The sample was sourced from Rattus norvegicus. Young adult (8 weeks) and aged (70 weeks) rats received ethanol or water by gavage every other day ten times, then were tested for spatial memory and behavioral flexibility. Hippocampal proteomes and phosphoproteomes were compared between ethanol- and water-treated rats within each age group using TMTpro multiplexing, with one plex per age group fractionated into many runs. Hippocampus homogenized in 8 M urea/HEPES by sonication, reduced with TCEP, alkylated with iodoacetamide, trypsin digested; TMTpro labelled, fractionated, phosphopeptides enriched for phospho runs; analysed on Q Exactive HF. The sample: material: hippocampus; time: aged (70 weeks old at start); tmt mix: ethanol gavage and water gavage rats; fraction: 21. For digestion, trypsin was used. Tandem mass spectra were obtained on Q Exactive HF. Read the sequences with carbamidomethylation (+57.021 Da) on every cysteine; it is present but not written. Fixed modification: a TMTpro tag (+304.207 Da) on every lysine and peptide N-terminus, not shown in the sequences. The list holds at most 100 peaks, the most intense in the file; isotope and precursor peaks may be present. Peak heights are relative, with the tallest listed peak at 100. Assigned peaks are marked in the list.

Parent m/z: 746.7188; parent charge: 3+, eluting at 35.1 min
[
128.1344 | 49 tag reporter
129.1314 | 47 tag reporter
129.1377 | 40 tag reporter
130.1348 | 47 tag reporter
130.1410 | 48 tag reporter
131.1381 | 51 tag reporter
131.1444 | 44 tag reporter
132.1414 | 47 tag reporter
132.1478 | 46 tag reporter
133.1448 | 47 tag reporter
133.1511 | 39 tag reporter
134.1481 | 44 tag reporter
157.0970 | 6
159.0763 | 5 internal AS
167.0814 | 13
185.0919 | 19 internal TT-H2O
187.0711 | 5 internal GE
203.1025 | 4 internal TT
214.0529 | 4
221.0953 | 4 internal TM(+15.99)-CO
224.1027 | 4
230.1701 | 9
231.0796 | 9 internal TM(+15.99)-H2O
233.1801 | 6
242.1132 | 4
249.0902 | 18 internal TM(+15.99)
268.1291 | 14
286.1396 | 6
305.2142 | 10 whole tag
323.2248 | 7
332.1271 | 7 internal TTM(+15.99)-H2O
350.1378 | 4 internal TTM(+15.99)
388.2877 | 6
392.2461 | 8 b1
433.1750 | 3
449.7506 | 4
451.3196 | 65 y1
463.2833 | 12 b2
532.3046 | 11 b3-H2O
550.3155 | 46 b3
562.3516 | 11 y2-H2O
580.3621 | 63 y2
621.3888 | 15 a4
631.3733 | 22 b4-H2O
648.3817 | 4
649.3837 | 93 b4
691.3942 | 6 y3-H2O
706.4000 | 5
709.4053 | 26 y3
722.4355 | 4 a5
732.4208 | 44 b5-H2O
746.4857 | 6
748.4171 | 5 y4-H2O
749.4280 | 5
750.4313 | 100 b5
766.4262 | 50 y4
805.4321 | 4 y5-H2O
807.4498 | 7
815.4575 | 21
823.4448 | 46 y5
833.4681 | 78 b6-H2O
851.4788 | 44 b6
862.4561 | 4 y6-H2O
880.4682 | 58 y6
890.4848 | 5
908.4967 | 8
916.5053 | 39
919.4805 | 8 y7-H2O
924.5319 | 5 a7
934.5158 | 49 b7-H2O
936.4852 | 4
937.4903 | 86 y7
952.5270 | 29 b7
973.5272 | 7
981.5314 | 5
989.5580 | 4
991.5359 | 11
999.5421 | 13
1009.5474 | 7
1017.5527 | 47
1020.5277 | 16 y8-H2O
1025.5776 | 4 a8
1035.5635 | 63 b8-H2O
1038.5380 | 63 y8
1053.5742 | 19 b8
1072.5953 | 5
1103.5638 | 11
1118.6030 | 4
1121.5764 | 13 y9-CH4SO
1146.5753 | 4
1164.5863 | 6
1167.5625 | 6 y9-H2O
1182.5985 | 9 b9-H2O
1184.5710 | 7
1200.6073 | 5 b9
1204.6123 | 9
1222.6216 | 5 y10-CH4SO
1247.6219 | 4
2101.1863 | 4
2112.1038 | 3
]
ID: SASVTTTTM(+15.99)TGGGGEEK
Assignment confidence: 0.99
Modified residues: oxidation on M9; Formula: C79[13C]14H158N20[15N]4O36S; Precursor mass error: +0.1 ppm; Bonds covered: 16 of 16; Source protein: Aminoacyl tRNA synthetase complex-interacting multifunctional protein 1 (Aimp1, Q4G079); Location: 114-130; Neutral mass: 2237.135 Da